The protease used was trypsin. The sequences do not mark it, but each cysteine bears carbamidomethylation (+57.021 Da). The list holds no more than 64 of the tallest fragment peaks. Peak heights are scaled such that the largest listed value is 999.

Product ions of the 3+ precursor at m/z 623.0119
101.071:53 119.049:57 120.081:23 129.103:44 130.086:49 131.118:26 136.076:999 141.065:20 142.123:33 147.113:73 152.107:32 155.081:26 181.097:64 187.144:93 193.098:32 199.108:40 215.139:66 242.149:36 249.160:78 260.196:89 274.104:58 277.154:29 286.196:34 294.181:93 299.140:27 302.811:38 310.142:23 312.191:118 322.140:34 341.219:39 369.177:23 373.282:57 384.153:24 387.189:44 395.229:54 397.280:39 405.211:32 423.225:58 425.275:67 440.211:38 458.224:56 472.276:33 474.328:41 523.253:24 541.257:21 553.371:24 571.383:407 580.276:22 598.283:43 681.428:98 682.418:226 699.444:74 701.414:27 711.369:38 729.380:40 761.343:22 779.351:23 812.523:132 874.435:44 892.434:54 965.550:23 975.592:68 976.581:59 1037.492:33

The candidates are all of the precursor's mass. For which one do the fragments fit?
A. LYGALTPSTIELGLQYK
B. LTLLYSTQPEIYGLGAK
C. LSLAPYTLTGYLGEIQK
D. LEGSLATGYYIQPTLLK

Answer: D, LEGSLATGYYIQPTLLK. The matched b and y ions number 3 for A, 2 for B, 1 for C and 13 for D.

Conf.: very high
Fragment assignments:
101.071 → immonium Q
129.103 → y1-H2O
130.086 → y1-NH3
136.076 → immonium Y
147.113 → y1
181.097 → PT-H2O internal
187.144 → y3++
199.108 → PT internal
215.139 → a2
242.149 → IQ internal
249.160 → YI-CO internal
260.196 → y2
274.104 → EGS internal
277.154 → YI internal
286.196 → y5++
294.181 → PTL-H2O internal
312.191 → PTL internal
322.140 → TGY internal
341.219 → y6-H2O++
369.177 → b4-H2O
373.282 → y3
384.153 → GYY internal
387.189 → b4
405.211 → YIQ internal
425.275 → PTLL internal
474.328 → y4
553.371 → y5-H2O
571.383 → y5
681.428 → y6-H2O
682.418 → y6-NH3
699.444 → y6
711.369 → b8-H2O
729.380 → b8
812.523 → y7
874.435 → b9-H2O
892.434 → b9
975.592 → y8
1037.492 → b10-H2O